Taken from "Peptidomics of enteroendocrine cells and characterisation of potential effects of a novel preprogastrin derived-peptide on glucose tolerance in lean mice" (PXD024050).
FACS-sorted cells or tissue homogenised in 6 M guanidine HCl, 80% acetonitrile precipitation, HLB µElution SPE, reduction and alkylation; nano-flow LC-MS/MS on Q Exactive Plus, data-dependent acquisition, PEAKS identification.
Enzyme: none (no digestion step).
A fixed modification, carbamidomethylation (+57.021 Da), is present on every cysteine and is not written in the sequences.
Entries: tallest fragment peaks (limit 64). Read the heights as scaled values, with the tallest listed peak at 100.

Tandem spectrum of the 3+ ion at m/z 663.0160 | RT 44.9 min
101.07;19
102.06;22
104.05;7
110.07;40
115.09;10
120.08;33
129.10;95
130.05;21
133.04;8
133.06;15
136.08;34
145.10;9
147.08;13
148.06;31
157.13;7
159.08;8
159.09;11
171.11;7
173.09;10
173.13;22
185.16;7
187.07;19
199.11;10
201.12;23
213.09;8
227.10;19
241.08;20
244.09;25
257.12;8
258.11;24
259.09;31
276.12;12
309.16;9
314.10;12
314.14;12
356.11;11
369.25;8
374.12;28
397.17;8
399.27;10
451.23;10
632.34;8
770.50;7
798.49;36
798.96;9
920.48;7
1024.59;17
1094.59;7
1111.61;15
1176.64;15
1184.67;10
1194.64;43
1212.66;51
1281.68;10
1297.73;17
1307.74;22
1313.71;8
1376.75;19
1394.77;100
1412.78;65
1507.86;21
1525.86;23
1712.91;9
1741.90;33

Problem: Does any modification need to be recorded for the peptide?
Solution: The answer is no.

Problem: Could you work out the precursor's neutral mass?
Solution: The expression (m/z − 1.00728) × 3 evaluates to 1986.026 Da.

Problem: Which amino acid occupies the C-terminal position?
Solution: Residue: glutamate (E).

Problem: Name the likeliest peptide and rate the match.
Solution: TAKLREVPESTISLADQE
Confidence: 99%
Other possibilities: n/a

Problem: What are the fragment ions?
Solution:
102.06: Imm-E
130.05: y1-H2O
145.10: a2
148.06: y1
159.08: int. AD-CO
173.09: b2
173.13: int. IS-CO
187.07: int. AD
199.11: int. PE-CO
201.12: int. IS
227.10: int. PE
244.09: int. DQ
258.11: y2-H2O
259.09: y2-NH3
276.12: y2
314.14: int. PES
374.12: y3-NH3
798.49: b7
798.96: b15^2
1024.59: b9
1094.59: b10-NH3
1111.61: b10
1184.67: a11
1194.64: b11-H2O
1212.66: b11
1307.74: b12-H2O
1394.77: b13-H2O
1412.78: b13
1507.86: b14-H2O
1525.86: b14

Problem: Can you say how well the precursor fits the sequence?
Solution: The computed m/z is 663.0163; the error is therefore -0.4 ppm.

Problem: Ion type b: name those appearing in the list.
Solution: b2, b7, b9, b10, b11, b13, b14 and b15.

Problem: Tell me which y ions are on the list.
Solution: y1 and y2.